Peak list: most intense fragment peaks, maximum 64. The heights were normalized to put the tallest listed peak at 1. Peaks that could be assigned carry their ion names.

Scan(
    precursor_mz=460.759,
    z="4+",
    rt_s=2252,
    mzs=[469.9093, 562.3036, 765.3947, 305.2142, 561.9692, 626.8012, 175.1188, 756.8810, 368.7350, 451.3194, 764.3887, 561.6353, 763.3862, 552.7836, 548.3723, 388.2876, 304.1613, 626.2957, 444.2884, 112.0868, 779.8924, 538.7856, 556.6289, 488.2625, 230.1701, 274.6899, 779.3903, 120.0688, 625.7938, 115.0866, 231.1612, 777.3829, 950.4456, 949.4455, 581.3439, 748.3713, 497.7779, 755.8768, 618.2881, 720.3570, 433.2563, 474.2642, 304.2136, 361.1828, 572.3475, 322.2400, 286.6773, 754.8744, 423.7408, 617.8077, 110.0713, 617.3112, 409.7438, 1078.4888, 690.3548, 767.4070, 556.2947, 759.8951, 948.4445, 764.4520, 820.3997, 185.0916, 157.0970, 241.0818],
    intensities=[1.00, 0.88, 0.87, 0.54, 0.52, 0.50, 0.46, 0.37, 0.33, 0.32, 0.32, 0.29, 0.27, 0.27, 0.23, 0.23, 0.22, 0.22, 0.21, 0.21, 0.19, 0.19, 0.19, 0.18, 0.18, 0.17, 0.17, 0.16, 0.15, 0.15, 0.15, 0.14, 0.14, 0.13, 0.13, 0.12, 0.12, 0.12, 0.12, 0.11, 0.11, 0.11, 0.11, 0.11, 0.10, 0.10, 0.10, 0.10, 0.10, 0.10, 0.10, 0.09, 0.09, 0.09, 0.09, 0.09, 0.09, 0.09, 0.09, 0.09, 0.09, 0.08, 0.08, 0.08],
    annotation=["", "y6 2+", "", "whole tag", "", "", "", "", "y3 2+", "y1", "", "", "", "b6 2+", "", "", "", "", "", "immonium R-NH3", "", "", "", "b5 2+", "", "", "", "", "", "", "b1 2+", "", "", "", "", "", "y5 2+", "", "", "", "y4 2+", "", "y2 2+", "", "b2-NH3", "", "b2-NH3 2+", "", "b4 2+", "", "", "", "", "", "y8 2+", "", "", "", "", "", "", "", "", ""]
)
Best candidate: [TMTpro]-RQQEEEERK[TMTpro]
Estimated confidence: secure, 99%
Other possibilities: none
Calculated mass: 1839.0096 Da; Share of listed intensity explained: 27%; Bonds covered: 7 of 8; Source protein: Spectrin beta chain, non-erythrocytic 1 (SPTBN1, Q01082); Measured neutral mass: 1839.007 Da; Residues whose order the peaks leave open: none

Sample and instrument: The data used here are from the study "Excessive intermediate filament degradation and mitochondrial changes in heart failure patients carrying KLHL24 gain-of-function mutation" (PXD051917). Taxonomy: Homo sapiens. Cleavage enzyme: trypsin. Mass spectrometer Orbitrap Exploris 480, fragmentation HCD.